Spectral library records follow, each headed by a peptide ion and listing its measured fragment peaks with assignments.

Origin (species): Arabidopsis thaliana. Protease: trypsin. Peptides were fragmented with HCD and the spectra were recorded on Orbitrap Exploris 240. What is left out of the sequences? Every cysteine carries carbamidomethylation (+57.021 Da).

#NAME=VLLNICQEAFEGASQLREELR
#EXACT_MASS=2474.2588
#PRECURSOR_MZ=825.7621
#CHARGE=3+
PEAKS
110.072|112
120.081|384 "imm(F)"
129.103|175
130.087|72
133.043|59 "imm(C(cam))"
136.076|236
141.103|59
143.119|98
147.113|107
155.082|53
159.092|73
169.098|69
169.135|57
171.114|62
173.130|74
175.120|219 "y1"
183.114|73
183.150|61
185.165|648 "a2"
187.145|357
197.130|54
199.182|89
200.140|147 "internal LN-28"
201.124|76
204.137|57
213.161|663 "b2"
215.140|235
217.135|56
226.571|95
226.603|152
228.135|292 "internal LN"
240.098|51 "internal QE-18"
245.129|75
258.110|98 "internal QE"
261.158|82
277.119|195 "internal FE"
288.204|202 "y2"
296.199|50
325.190|82
326.246|93 "b3"
341.220|149 "internal LLN"
353.184|97
354.181|52
395.267|76
440.288|108 "b4"
471.222|116
492.290|104
500.247|57
544.288|203
553.371|49 "b5"
579.817|131 "y10^2+"
599.280|70
605.377|129
649.319|114
672.854|59
696.902|68
717.877|146 "y12^2+"
727.418|90
748.384|71
749.374|52
753.399|226 "y13^2+"
807.426|50
809.411|60 "y14-17^2+"
817.912|240 "y14^2+"
872.940|51 "y15-18^2+"
873.453|266
873.934|95
874.467|67
877.425|52
878.443|71
881.941|310 "y15^2+"
882.441|392 "y15^2+ isotope"
889.469|175
909.431|61
953.455|84 "y16-17^2+"
961.956|1000 "y16^2+"
967.451|94
978.484|65
1010.489|61
1018.502|464 "y17^2+"
1019.491|279
1023.994|60
1028.531|50
1045.545|88
1051.563|51
1067.009|67 "y18-17^2+"
1075.529|522 "y18^2+"
1076.018|520
1081.008|79
1082.031|53
1124.060|68
1132.068|463 "y19^2+"
1134.541|49
1137.552|65
1188.607|58 "b10"
1192.585|90
1193.571|105
1247.653|56
1280.617|60
1281.644|57
P(correct): 0.99

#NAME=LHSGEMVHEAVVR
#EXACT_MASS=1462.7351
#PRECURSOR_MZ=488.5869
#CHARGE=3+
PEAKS
110.072|1000 "imm(H)"
110.080|81
110.525|47
113.732|44
115.087|76
120.081|643
129.066|103
129.103|828
130.087|184
131.081|62
133.061|55
136.076|144
143.082|69
143.118|70
147.114|315
155.081|62
158.094|56 "y1-17"
161.092|62
166.063|227
171.078|54
173.128|52
175.119|290 "y1"
185.091|62
185.163|48
186.124|128
187.109|90
187.144|616
189.088|77
191.118|78
197.130|78
199.073|49
201.124|50
204.135|60
210.027|61
215.140|207
223.157|175 "a2"
225.099|52
226.576|140
226.607|95
234.125|163
235.123|100
240.138|69
244.166|271
251.152|375 "b2"
255.147|50
258.147|54
274.106|112 "internal SGE"
276.134|134
284.171|147
320.174|47 "b3-18"
339.205|97
342.191|69
343.207|83
355.213|50
355.701|219 "y6^2+"
361.444|45
371.722|153
377.719|53
390.187|55
399.751|56
400.982|113
405.142|53 "internal SGEM"
414.272|99
424.704|69
444.293|165 "y4"
444.888|99
445.221|118
450.894|146 "y12^3+"
451.227|194 "y12^3+ isotope"
452.221|51
457.215|342
458.232|91
479.760|79
513.160|47
555.324|158 "y5-18"
570.302|290
573.340|265 "y5"
574.334|79
580.790|150
589.276|87
607.305|197 "y11^2+"
630.287|410
641.347|401
649.286|100
656.377|68
666.357|116
683.381|77
701.321|313
710.396|208 "y6"
712.372|224
736.372|56
751.364|174
754.418|175
762.363|318
783.419|120
809.465|76 "y7"
825.467|120
940.522|60
1321.244|62
1434.474|48
P(correct): 0.99

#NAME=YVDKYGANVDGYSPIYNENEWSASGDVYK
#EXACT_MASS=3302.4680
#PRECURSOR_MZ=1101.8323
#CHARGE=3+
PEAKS
122.294|49
122.405|76
122.510|62
129.103|296 "y1-18"
130.066|229
130.087|136 "y1-17"
136.076|1000 "imm(Y)"
147.113|209 "y1"
157.098|49
159.093|101 "imm(W)"
170.061|61
175.120|117
183.150|426 "internal PI-28"
193.098|55
211.144|243 "internal PI"
216.101|55 "internal ASG"
226.120|84
226.575|79
226.604|69
235.145|358 "a2"
244.095|129 "internal NE"
244.131|126 "internal DK"
263.142|145 "b2"
278.117|100 "internal YN"
298.180|96 "internal SPI"
310.176|301 "y2"
374.212|100 "internal PIY"
378.167|50 "b3"
409.247|116 "y3"
456.215|50 "b8^2+"
487.181|57 "internal NENE"
488.253|56 "b4-18"
506.258|121 "b4"
515.335|73
517.229|49
524.274|65 "y4"
581.296|214 "y5"
591.781|61 "b11^2+"
617.298|99 "internal PIYNE"
618.312|49
649.295|52
650.258|68
659.309|91
668.325|411 "y6"
708.331|51 "b6-18"
717.329|64
726.358|81 "b6"
731.344|61 "internal PIYNEN"
739.362|312 "y7"
748.371|48
765.345|68 "b14^2+"
797.389|130 "b7"
808.383|52 "y8-18"
826.397|657 "y8"
863.410|83
911.436|139 "b8"
920.417|64
927.927|53 "y16-17^2+"
936.429|268 "y16^2+"
971.438|50 "y17-17^2+"
979.954|73 "y17^2+"
980.453|113 "y17^2+ isotope"
1010.491|196 "b9"
1012.478|551 "y9"
1055.491|53
1083.515|51
1084.585|56
1085.546|70
1096.198|51
1125.524|212 "b10"
1138.026|48
1141.510|190 "y10"
1142.537|98
1152.533|50
1182.563|145 "b11"
1183.552|48
1255.563|342 "y11"
1256.587|112
1261.730|79
1262.711|83
1314.715|214
1315.759|164
1316.725|62
1328.607|71
1345.613|167 "b12"
1366.612|53 "y12-18"
1384.610|222 "y12"
1385.642|93
1397.632|57
1414.654|152 "b13-18"
1432.649|267 "b13"
1433.696|155
1481.654|52
1498.650|310 "y13"
1499.683|131
1642.816|111
1643.786|51
1661.719|265 "y14"
1871.896|128
1872.863|63
P(correct): 0.99